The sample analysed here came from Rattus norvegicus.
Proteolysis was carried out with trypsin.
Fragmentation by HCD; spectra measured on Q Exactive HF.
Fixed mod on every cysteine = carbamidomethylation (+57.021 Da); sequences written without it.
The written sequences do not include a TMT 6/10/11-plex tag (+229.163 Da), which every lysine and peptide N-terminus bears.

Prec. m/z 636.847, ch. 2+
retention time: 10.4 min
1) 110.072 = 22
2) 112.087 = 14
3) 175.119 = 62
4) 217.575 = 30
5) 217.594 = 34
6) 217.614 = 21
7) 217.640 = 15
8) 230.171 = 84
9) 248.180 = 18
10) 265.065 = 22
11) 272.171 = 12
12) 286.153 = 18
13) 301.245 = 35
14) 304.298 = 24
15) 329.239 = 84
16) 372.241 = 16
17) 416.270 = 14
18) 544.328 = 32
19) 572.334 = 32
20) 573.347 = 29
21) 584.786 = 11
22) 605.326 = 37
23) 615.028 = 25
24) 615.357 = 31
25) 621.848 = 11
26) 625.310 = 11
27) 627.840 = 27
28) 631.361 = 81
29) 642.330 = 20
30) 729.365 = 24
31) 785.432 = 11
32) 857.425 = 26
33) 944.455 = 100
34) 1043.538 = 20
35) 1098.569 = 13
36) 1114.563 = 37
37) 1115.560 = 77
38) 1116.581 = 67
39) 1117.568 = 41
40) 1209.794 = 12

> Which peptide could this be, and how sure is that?
VSGASPGGQQR
Confidence: high, 99%

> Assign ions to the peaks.
112.087: imm. R-NH3, 175.119: y1, 230.171: whole tag, 286.153: y2-NH3, 301.245: a1, 329.239: b1, 416.270: b2, 544.328: b4, 625.310: y6-NH3, 627.840: precursor-H2O++, 631.361: b5, 642.330: y6, 729.365: y7, 785.432: b7, 857.425: y9, 944.455: y10, 1098.569: b10

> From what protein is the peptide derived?
Synapsin-1 (Syn1, P09951), residues 575 to 585.

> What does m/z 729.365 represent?
m/z 729.365 = y7; the last 7 residues (SPGGQQR), charge 1+.

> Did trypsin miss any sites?
Missed cleavages: none.